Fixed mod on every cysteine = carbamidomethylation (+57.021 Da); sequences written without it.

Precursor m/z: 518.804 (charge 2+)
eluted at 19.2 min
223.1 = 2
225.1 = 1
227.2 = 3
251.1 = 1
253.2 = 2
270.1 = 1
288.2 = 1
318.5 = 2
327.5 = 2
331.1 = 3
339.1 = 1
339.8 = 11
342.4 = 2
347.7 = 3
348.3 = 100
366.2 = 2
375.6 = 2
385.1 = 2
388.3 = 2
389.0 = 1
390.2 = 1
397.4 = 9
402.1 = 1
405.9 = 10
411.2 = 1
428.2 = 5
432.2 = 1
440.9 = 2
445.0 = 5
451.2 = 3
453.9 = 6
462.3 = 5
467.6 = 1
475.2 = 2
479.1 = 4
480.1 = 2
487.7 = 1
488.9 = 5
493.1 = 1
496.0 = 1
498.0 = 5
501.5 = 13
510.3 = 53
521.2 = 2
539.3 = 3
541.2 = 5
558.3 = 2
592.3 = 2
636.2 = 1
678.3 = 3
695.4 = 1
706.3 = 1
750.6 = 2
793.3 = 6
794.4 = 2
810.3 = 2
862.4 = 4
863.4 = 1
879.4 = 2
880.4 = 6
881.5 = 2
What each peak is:
331.1 y2 +RR
445.0 y3 +N
558.3 y4 +I
348.3 y5^2 +H
405.9 y6^2 +D
227.2 b2 +LL
479.1 b4 +DH
592.3 b5 +I
862.4 b7 +NR
428.2 y3-NH3
541.2 y4-NH3
793.3 y6-NH3
451.2 a4
794.4 y6-NH3 M+1
863.4 b7 M+1
Interpretation: LLDHINRR
Assignment confidence: 0.99
Mods: none; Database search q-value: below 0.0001; Protein match: DEAD-box ATP-dependent RNA helicase CshA (cshA, P96614); Position in protein: 132-139; Precursor neutral mass: 1035.593 Da

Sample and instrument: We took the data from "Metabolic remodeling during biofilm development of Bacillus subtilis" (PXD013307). Species sampled: Bacillus subtilis subsp. subtilis NCIB 3610 = ATCC 6051 = DSM 10. The sample: strain: NCIB 3610; material: pellicle biofilm cells; time: 32 h. Peptides were generated by digestion with trypsin. Spectra were acquired by HCD fragmentation. MS2 resolution: low (0.5 m/z tolerance).